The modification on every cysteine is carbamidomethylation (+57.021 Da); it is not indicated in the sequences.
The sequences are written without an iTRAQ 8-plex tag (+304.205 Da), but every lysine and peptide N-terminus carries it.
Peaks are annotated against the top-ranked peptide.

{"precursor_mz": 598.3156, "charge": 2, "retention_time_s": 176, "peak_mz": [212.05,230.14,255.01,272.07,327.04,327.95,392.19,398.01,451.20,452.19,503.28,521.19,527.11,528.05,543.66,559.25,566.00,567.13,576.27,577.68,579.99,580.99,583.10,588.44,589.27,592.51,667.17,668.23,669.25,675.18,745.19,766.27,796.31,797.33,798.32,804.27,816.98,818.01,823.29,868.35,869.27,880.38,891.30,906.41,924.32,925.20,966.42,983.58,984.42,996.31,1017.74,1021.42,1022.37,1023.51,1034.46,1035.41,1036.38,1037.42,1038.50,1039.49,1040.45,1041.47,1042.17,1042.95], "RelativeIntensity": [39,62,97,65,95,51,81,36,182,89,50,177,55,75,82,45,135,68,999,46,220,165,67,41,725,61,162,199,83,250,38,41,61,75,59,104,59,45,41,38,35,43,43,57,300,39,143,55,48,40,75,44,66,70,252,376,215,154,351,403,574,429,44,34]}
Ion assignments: 255.01 is y2-NH3, 272.07 is y2, 392.19 is b1, 503.28 is b2-H2O, 521.19 is b2, 589.27 is precursor-H2O(2+), 675.18 is y7, 766.27 is b5, 804.27 is y8, 823.29 is b6, 906.41 is b7-H2O, 924.32 is b7, 925.20 is b7 isotope, 1021.42 is b8
Top hit: SEGSTGTPR (0.99)
Modifications: only the fixed ones; Chemical formula: C41[13C]7H82N15[15N]O19; Theoretical neutral mass: 1194.6147 Da; Mass error: +1.6 ppm; Intensity explained: 23%; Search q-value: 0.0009; Species: Saccharomyces cerevisiae; Observed mass: 1194.617 Da

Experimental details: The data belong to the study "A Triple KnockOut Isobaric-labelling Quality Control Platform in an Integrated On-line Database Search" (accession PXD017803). Sample species: Saccharomyces cerevisiae. The study presents a quality control platform for isobaric-tag (TMTpro) quantification built on a Triple Knock-Out yeast digest standard, in which knockout channels reveal ratio compression from ion interference. Labelled standard digests are acquired with different acquisition methods to compare interference and instrument performance. Protease: trypsin. MS/MS fragmentation: CID. The fragment scans are low resolution (about ±0.5 m/z).